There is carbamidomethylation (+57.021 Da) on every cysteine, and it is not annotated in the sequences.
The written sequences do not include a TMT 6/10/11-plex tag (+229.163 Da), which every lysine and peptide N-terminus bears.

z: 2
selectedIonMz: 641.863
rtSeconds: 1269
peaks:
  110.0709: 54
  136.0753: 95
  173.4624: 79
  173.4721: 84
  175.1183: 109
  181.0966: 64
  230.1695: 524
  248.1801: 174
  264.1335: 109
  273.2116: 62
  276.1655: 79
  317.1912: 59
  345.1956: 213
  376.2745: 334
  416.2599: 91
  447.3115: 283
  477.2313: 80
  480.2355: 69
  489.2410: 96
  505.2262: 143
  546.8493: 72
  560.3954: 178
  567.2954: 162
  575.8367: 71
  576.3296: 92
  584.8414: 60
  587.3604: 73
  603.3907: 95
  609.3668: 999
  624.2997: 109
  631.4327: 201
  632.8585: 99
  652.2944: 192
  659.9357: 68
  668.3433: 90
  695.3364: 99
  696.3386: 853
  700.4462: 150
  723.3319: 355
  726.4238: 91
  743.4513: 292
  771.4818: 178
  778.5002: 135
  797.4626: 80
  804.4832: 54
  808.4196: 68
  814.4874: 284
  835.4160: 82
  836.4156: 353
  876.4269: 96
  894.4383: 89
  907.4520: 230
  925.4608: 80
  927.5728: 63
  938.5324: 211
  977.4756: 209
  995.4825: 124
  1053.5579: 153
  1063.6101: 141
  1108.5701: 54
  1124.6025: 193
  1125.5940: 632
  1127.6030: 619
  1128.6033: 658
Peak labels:
376.27 → y1 +K
447.31 → y2 +A
560.40 → y3 +L
631.43 → y4 +A
778.50 → y5 +F
938.53 → y6 +C
345.20 → b1 +D
505.23 → b2 +C
652.29 → b3 +F
723.33 → b4 +A
836.42 → b5 +L
907.45 → b6 +A
477.23 → a2
624.30 → a3
695.34 → a4
808.42 → a5
632.86 → p-H2O²⁺
230.17 → intact tag
Peptide call: DCFALAK
Certainty: 99%
Formula: C52[13C]8H97N11[15N]2O15S; Theoretical neutral mass: 1281.7157 Da; Explained intensity: 32%; Bonds covered: 6 of 6; Observed mass: 1281.711 Da; Residues whose order the peaks leave open: none

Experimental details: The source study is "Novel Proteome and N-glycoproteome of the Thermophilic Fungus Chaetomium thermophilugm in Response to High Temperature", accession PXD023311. Sample species: Thermochaetoides thermophila. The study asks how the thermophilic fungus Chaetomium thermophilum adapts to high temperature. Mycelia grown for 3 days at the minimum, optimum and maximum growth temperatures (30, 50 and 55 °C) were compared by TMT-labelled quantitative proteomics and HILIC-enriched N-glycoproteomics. Sample conditions: strain: CGMCC 3.17990; material: mycelium; medium: CCM medium; time: 3 days growth; temperature: 30, 50 and 55 °C mixed in one TMT set; fraction: 7. The peptides come from proteins digested with trypsin. MS2 spectra: HCD, acquired on Q Exactive Plus.